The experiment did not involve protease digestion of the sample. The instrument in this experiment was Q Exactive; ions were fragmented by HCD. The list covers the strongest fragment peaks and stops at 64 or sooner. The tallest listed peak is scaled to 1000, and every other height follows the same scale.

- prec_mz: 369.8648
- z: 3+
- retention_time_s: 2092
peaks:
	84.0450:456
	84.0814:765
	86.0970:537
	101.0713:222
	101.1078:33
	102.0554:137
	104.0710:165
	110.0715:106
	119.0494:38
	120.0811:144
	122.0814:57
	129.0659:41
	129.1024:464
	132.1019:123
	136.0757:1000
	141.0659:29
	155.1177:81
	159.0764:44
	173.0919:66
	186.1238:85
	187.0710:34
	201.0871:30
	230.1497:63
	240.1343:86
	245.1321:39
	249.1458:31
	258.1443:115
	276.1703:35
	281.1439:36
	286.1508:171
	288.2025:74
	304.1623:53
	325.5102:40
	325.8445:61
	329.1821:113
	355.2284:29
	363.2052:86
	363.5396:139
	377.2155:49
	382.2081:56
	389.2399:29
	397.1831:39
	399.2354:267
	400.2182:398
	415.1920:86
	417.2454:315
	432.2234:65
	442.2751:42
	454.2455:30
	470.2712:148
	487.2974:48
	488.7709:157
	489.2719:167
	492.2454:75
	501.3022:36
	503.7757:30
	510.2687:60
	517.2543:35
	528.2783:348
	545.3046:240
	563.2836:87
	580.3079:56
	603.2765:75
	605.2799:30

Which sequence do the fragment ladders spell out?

The precursor ion (m/z 369.8648, charge 3+) has a neutral mass of 1106.573 Da.

The y series is read from the C-terminus and starts from water plus a proton (19.018):
y1 132.1019: +113.0841 = L/I
y2 288.2025: +156.1006 = R
y3 417.2454: +129.0429 = E
y4 545.3046: +128.0592 = Q
Delta (MH+ - last y): 562.28 = a stretch of undetermined residues

Beginning at a proton (1.007), read the b ions from the N-terminus:
b2 258.1443: +257.1370 = perhaps E + K, or R + T (order unknown)
b3 329.1821: +71.0378 = A
b4 400.2182: +71.0361 = A
b5 563.2836: +163.0654 = Y

Together the steps give <257.1370>AAYQERL, with each open stretch written as its mass. Any L could be I.

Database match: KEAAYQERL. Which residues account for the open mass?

257.1370 Da is KE, whose residues add up to 257.138.
Calculated mass 1106.572 Da; observed 1106.573 Da.

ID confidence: confident
Peak identities:
84.0450: imm. E-H2O
84.0814: imm. K-NH3
86.0970: imm. L/I
101.0713: imm. Q
101.1078: a1
102.0554: imm. E
132.1019: y1
136.0757: imm. Y
173.0919: int EA-CO
201.0871: int EA
230.1497: a2
240.1343: b2-H2O
258.1443: b2
286.1508: int ER
288.2025: y2
329.1821: b3
382.2081: b4-H2O
399.2354: y3-H2O
400.2182: b4
417.2454: y3
528.2783: y4-NH3
545.3046: y4
563.2836: b5